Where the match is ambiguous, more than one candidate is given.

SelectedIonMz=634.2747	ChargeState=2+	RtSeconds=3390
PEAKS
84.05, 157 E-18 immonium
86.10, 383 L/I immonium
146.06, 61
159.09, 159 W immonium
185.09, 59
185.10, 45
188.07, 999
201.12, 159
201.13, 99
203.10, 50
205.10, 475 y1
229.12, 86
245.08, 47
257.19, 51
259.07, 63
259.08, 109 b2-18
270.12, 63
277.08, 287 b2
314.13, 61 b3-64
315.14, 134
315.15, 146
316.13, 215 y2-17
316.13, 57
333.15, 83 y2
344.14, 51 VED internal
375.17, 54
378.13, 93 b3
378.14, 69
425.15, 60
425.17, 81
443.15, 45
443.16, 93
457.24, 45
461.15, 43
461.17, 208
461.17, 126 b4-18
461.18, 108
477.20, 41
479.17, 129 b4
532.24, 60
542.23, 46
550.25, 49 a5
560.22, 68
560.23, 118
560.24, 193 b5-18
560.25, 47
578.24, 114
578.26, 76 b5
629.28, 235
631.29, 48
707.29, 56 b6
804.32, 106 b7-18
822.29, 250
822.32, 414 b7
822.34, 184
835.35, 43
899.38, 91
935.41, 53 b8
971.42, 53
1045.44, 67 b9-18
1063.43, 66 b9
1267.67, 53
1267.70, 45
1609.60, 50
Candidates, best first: {"M(ox)ETTVEDLQW": "99%"}
Modified residues: oxidation on M1 | Elemental formula: C54H82N12O21S | Mass error: -7.1 ppm | Share of listed intensity explained: 43% | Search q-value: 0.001 | Source protein: E3 ubiquitin-protein ligase BRE1B (RNF40, O75150) | Neutral mass: 1266.535 Da

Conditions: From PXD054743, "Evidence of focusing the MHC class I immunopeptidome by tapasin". This sample is of Homo sapiens origin. Enzyme: none (no digestion step). The data come from TripleTOF 5600.